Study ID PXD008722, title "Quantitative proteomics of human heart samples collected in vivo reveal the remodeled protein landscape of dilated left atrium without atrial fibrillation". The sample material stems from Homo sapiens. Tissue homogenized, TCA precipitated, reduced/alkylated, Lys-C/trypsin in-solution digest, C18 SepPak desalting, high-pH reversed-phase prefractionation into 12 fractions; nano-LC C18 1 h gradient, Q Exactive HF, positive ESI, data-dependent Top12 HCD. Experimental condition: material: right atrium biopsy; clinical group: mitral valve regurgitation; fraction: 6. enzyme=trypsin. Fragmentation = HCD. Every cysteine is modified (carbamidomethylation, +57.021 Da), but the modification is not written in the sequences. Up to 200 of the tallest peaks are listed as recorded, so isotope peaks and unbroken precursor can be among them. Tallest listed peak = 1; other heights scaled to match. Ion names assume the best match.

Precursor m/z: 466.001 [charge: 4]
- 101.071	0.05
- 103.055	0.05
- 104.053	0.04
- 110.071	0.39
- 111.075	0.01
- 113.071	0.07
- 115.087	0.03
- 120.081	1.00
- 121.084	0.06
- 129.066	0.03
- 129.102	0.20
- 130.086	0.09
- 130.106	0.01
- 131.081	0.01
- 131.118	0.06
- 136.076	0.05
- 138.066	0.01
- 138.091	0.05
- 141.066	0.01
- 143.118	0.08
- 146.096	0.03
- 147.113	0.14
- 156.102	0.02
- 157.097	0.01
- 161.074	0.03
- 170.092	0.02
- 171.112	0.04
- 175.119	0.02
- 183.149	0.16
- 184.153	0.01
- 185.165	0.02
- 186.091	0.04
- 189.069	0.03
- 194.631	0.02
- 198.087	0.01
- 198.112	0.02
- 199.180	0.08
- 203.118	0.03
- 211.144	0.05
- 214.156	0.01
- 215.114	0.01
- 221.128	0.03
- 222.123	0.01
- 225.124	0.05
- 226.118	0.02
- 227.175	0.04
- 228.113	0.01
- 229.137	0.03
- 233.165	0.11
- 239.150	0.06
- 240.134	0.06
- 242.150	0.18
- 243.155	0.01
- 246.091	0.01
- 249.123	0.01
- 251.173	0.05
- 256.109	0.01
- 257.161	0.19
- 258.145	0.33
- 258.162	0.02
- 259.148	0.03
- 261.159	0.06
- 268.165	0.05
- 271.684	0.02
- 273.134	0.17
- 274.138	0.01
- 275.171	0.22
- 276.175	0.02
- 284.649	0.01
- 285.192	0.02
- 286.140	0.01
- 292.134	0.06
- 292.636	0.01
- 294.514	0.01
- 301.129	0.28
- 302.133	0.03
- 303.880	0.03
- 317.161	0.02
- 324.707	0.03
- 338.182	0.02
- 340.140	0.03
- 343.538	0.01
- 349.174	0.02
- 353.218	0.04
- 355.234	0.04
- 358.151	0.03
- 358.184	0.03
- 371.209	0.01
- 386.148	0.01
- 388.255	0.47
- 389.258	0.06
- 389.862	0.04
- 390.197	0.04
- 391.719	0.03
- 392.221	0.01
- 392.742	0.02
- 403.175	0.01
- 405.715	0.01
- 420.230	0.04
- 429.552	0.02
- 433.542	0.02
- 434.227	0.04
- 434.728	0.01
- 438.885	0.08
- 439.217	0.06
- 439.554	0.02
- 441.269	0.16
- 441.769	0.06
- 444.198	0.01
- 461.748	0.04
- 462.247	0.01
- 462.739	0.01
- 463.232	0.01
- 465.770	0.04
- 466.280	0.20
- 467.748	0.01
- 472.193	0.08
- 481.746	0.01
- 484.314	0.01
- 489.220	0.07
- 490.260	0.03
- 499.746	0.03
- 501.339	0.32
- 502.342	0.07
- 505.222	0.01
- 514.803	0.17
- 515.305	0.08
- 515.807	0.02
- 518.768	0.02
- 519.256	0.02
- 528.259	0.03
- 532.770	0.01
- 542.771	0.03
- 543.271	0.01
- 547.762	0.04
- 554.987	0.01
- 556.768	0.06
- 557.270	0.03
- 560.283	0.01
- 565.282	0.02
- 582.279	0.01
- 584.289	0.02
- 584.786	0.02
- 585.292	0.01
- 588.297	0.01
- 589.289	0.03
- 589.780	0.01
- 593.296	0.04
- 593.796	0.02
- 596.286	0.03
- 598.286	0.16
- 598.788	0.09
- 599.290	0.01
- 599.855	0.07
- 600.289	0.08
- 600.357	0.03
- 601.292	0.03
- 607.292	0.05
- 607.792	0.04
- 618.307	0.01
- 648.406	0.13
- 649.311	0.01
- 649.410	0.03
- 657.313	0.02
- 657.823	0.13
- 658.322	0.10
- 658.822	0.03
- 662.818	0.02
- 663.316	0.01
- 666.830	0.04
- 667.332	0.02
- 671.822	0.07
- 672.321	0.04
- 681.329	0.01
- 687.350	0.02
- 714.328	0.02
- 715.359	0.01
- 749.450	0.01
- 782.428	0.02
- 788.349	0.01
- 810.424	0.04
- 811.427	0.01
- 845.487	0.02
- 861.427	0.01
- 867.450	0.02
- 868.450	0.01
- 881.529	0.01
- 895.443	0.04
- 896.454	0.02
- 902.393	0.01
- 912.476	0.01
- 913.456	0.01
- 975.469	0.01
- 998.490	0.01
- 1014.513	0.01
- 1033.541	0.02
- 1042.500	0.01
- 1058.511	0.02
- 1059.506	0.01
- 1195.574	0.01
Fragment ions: 147.113 y1 +K; 275.171 y2 +Q; 138.091 y2++; 388.255 y3 +I; 194.631 y3++; 501.339 y4 +I; 251.173 y4++; 648.406 y5 +F; 324.707 y5++; 749.450 y6 +T; 301.129 b2 +HY; 358.151 b3 +G; 472.193 b4 +N; 600.289 b5 +K; 349.174 b6++ +P; 810.424 b7 +I; 405.715 b7++; 867.450 b8 +G; 434.227 b8++; 998.490 b9 +M; 499.746 b9++; 528.259 b10++ +G; 556.768 b11++ +G; 607.292 b12++ +T; 129.102 y1-H2O; 130.086 y1-NH3; 257.161 y2-H2O; 258.145 y2-NH3; 484.314 y4-NH3; 845.487 y8-H2O; 1033.541 y10-H2O; 340.140 b3-H2O; 582.279 b5-H2O; 292.134 b5-NH3++; 519.256 b10-H2O++; 547.762 b11-H2O++; 1195.574 b12-H2O; 598.286 b12-H2O++; 671.822 b13-H2O++; 273.134 a2; 444.198 a4; 782.428 a7; 461.748 precursor-NH3++++; 143.118 int IG-CO; 161.074 int GM-CO; 171.112 int IG; 183.149 int PI-CO; 189.069 int GM; 199.180 int II-CO; 211.144 int PI; 214.156 int IQ-CO; 221.128 int TF-CO; 227.175 int II; 233.165 int FI-CO; 242.150 int IQ; 246.091 int GMG; 249.123 int TF; 261.159 int FI; 268.165 int PIG; 355.234 int IIQ; 463.232 int YGNK; 101.071 immonium Q; 104.053 immonium M; 110.071 immonium H; 120.081 immonium F; 136.076 immonium Y; 111.075 immonium H isotope; 121.084 immonium F isotope; 130.106 y1-H2O isotope; 184.153 int PI-CO isotope; 243.155 int IQ isotope; 258.162 y2-H2O isotope; 259.148 y2-NH3 isotope; 274.138 a2 isotope; 276.175 y2 isotope; 292.636 b5-NH3++ isotope; 302.133 b2 isotope; 389.258 y3 isotope; 434.728 b8++ isotope; 502.342 y4 isotope; 557.270 b11++ isotope; 598.788 b12-H2O++ isotope; 599.290 b12-H2O++ 2nd isotope; 601.292 b5 isotope; 607.792 b12++ isotope; 649.410 y5 isotope; 672.321 b13-H2O++ isotope; 811.427 b7 isotope; 868.450 b8 isotope
Shortlist: {"HYGNKPIGMGGTFIIQK": 0.99}
Molecular formula: C85H133N23O22S | Calculated mass: 1859.9716 Da | Explained intensity: 68% | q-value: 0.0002 | Source protein: Ester hydrolase C11orf54 (C11orf54, Q9H0W9) | Position in protein: 195-211 | Protein's organism: Homo sapiens | Neutral mass: 1859.975 Da | Order not fixed by the main ion series: H1-Y2